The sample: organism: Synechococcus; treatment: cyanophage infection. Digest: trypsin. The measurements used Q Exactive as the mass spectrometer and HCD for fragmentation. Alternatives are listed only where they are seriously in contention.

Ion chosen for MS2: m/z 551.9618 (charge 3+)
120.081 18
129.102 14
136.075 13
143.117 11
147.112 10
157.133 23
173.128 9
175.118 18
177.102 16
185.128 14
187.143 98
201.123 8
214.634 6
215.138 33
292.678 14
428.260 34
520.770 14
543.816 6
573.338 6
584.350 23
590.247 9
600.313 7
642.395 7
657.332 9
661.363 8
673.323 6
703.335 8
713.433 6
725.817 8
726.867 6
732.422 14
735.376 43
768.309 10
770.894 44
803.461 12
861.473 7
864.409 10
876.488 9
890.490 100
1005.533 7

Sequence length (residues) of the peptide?
The peptide has 15 residues.

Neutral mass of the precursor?
The value is 1652.864 Da, the product of (m/z − 1.00728) and 3.

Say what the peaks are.
136.08 [imm Y]; 157.13 [a2]; 175.12 [y1]; 185.13 [b2]; 214.63 [y4^2+]; 428.26 [y4]; 600.31 [y10^2+]; 642.40 [y6]; 657.33 [y11^2+]; 713.43 [y7]; 726.87 [y13-17^2+]; 735.38 [y13^2+]; 770.89 [y14^2+]; 876.49 [y8]; 1005.53 [y9]

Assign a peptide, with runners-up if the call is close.
IAGVNH[Carbamidomethyl]EYATIPGVR
Estimated probability: 0.90

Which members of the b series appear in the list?
b2.